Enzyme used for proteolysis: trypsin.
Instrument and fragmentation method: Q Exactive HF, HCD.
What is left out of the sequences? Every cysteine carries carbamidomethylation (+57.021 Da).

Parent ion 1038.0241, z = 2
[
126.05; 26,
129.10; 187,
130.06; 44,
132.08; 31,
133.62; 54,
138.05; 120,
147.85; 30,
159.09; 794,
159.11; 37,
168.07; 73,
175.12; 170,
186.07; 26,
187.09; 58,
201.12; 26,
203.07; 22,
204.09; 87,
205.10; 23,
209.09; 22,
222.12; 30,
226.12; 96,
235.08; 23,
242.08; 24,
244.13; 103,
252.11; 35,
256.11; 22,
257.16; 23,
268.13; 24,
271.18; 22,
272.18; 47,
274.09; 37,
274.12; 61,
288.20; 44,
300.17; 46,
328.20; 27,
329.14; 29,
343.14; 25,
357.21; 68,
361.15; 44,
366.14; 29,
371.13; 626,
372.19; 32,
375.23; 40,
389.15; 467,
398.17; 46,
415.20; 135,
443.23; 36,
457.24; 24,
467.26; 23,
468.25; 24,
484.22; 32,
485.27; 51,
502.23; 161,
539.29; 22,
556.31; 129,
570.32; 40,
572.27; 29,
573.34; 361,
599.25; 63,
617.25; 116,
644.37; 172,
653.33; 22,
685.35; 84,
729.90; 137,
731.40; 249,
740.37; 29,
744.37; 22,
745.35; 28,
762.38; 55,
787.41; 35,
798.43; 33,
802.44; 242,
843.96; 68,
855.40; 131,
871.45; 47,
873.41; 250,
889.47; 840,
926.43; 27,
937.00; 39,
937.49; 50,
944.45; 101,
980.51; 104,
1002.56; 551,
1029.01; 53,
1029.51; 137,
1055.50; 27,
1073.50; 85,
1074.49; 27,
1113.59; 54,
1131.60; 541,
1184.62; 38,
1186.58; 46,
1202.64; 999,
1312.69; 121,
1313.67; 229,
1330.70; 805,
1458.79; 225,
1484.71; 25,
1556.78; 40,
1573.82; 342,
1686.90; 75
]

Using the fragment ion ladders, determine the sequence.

Precursor m/z = 1038.0241, charge = 2+, neutral mass = 2074.034 Da.

We read the y series from the C-terminus, starting from water plus a proton (19.018):
y1 175.12: +156.10 = R
y2 288.20: +113.08 = L/I
y3 375.23: +87.03 = S
y5 573.34: +198.11 = maybe P + T; order not shown
y6 644.37: +71.03 = A
y7 731.40: +87.03 = S
y8 802.44: +71.04 = A
y9 889.47: +87.03 = S
y10 1002.56: +113.09 = L/I
y11 1131.60: +129.04 = E
y12 1202.64: +71.04 = A
y13 1330.70: +128.06 = Q
y14 1458.79: +128.09 = K
y15 1573.82: +115.03 = D
y16 1686.90: +113.08 = L/I
From the final y ion to the full peptide (MH+): 388.14 = an open gap

Reading the b ions from the N-terminus, with a proton (1.007) as the start:
b2 203.07: +202.06 = maybe A + M, or D + S; order not shown
b3 389.15: +186.08 = W
b4 502.23: +113.08 = L/I
b5 617.25: +115.02 = D
b6 745.35: +128.10 = K
b7 873.41: +128.06 = Q
b8 944.45: +71.04 = A
b9 1073.50: +129.05 = E
b10 1186.58: +113.08 = L/I

Putting the steps together: <202.06>WLDKQAELSASA<198.11>SLR. This is not a full sequence. L stands for leucine or isoleucine, which have the same mass.

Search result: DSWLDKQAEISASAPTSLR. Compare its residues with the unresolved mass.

DS accounts for the 202.06 gap (calc. 202.059).
PT accounts for the 198.11 gap (calc. 198.100).
The peptide's calculated mass is 2074.033 Da.

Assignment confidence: almost certain
Labelled peaks:
159.09	imm(W)
175.12	y1
201.12	IS internal
203.07	b2
244.13	DK internal
256.11	SW-18 internal
257.16	KQ internal
271.18	y2-17
272.18	WL-28 internal
274.12	SW internal
288.20	y2
300.17	WL internal
328.20	KQA internal
329.14	QAE internal
357.21	LDK internal
361.15	a3
371.13	b3-18
372.19	DKQ internal
375.23	y3
389.15	b3
415.20	WLD internal
443.23	DKQA internal
457.24	KQAE internal
484.22	b4-18
485.27	LDKQ internal
502.23	b4
556.31	y5-17
573.34	y5
599.25	b5-18
617.25	b5
644.37	y6
729.90	y14^2+
731.40	y7
745.35	b6
787.41	y15^2+
802.44	y8
843.96	y16^2+
855.40	b7-18
873.41	b7
889.47	y9
926.43	b8-18
937.00	y17^2+
937.49	y17^2+ 13C
944.45	b8
980.51	y18^2+
1002.56	y10
1029.01	precursor-18^2+
1029.51	precursor-17^2+
1073.50	b9
1113.59	y11-18
1131.60	y11
1184.62	y12-18
1186.58	b10
1202.64	y12
1312.69	y13-18
1313.67	y13-17
1330.70	y13
1458.79	y14
1484.71	b14-18
1573.82	y15
1686.90	y16